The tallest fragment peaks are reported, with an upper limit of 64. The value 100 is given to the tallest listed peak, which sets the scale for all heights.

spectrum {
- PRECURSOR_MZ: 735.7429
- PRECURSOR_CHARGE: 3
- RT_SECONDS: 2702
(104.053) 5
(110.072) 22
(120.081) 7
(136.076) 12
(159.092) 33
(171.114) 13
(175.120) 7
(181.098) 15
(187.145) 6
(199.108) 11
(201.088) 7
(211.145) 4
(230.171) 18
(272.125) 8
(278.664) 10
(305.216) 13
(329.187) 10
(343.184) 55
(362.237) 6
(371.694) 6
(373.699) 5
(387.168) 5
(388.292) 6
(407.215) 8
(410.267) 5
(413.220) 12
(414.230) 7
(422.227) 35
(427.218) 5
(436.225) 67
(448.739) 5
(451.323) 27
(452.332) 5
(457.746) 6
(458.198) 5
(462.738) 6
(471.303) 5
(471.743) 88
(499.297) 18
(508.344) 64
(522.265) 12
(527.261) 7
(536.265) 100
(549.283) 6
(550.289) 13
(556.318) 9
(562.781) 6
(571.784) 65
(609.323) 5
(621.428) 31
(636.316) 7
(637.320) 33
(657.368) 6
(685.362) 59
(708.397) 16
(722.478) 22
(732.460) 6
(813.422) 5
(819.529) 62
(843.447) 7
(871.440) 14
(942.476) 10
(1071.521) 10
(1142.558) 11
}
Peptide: (+304.21)-GHGEWAEAMLPTLGK(+304.21)
ID confidence: secure
Molecular formula: C87[13C]14H159N21[15N]4O27S; Error: +7.2 ppm; Explained intensity: 78%; Backbone bonds with an ion: 13 of 14; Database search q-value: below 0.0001
Annotation: {"451.323": "y1", "508.344": "y2", "621.428": "y3", "722.478": "y4", "819.529": "y5", "410.267": "y5^2", "362.237": "b1", "499.297": "b2", "556.318": "b3", "278.664": "b3^2", "685.362": "b4", "343.184": "b4^2", "871.440": "b5", "436.225": "b5^2", "942.476": "b6", "471.743": "b6^2", "1071.521": "b7", "536.265": "b7^2", "1142.558": "b8", "571.784": "b8^2", "427.218": "b5-H2O^2", "462.738": "b6-H2O^2", "527.261": "b7-H2O^2", "562.781": "b8-H2O^2", "471.303": "a2", "657.368": "a4", "843.447": "a5", "171.114": "internal LG", "181.098": "internal PT-H2O", "199.108": "internal PT", "201.088": "internal AE", "211.145": "internal LP", "272.125": "internal AEA", "387.168": "internal EWA", "104.053": "Imm-M", "110.072": "Imm-H", "159.092": "Imm-W", "305.216": "whole tag"}

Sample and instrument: The sample under study is from Mus musculus. Sample details: material: medial prefrontal cortex. For digestion, trypsin was used. Spectra from Orbitrap Fusion Lumos.